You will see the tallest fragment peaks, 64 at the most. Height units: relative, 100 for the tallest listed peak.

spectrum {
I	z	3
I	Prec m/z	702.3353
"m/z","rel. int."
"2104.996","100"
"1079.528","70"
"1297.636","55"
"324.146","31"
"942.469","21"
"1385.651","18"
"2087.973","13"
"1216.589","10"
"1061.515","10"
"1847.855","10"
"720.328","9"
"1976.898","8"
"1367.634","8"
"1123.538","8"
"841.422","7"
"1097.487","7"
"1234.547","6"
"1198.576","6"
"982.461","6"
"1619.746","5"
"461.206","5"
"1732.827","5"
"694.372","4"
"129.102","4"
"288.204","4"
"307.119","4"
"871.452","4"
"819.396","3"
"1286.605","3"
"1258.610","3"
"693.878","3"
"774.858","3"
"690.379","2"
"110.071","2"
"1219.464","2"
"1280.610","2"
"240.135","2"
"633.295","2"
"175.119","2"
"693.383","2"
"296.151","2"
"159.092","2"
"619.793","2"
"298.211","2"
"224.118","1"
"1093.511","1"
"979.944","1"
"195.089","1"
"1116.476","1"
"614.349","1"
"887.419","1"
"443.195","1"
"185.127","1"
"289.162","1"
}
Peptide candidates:
- KEDLAGGSLHDYVSNTENR | confident
Precursor error: +0.9 ppm
Cleavages seen: 13 of 18
Protein match: GTPase IMAP family member 1 (GIMAP1, Q8WWP7)
Stretches of unproven order: G6-L9, N15-E17
Peak annotations:
y1 175.119
y2 289.162
y5 633.295
y6 720.328
y7 819.396
y8 982.461
y9 1097.487
y10 1234.547
y14++ 774.858
y15 1619.746
y16 1732.827
y17 1847.855
y18 1976.898
b9 871.452
b11 1123.538
b12 1286.605
y18-H2O++ 979.944
b2-H2O 240.135
a12 1258.610
precursor 2104.996
imm(H) 110.071

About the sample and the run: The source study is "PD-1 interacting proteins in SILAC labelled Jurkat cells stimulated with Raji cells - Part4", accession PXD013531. In terms of species, the sample is from Homo sapiens. Recorded for this sample: strain: Jurkat T cells with heavy-labelled Raji B cells; material: PD-1-OST affinity-purified complexes from cell lysate; extract: Strep-Tactin affinity purification. For digestion, trypsin was used. Spectrometer: Orbitrap Fusion Lumos. The peak lists were processed by MaxQuant, which moves fragments of known charge to their 1+ m/z.